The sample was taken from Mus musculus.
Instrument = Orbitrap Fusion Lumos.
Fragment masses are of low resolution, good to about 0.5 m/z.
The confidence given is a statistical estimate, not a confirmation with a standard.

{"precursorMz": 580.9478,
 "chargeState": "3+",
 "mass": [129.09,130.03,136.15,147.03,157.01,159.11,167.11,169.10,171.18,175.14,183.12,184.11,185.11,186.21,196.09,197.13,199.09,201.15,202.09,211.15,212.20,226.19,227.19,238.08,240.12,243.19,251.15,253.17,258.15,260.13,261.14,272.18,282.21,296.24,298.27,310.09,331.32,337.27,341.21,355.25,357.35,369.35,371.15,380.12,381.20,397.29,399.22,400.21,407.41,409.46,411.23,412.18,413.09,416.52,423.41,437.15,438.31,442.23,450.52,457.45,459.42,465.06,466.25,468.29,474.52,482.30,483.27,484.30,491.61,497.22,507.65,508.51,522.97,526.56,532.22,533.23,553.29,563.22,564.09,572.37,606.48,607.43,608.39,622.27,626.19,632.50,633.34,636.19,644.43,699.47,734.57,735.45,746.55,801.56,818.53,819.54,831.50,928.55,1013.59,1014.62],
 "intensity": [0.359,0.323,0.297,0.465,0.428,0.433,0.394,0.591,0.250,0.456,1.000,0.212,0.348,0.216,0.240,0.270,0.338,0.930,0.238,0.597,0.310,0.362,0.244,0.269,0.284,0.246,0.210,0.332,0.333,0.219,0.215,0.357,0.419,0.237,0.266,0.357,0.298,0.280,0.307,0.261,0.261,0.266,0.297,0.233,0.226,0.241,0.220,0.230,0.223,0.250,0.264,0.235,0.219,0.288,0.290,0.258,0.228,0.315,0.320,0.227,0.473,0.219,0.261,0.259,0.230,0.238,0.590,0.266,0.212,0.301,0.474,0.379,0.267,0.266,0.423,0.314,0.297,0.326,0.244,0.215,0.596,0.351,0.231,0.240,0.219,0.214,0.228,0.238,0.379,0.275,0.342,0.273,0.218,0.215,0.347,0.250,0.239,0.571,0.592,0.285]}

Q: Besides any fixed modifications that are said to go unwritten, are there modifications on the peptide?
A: Yes. Modification(s): phosphorylation on S9.

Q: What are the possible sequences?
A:
* EVGSSGLLS(ph)PQFQGVR [fairly confident, 90%]

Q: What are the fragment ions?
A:
175.14 y1
331.32 y3
459.42 y4
606.48 y5
831.50 y7
416.52 y7++
636.19 y12-H3PO4++
355.25 b4-H2O
201.15 a2
258.15 a3
734.57 y6 or b14++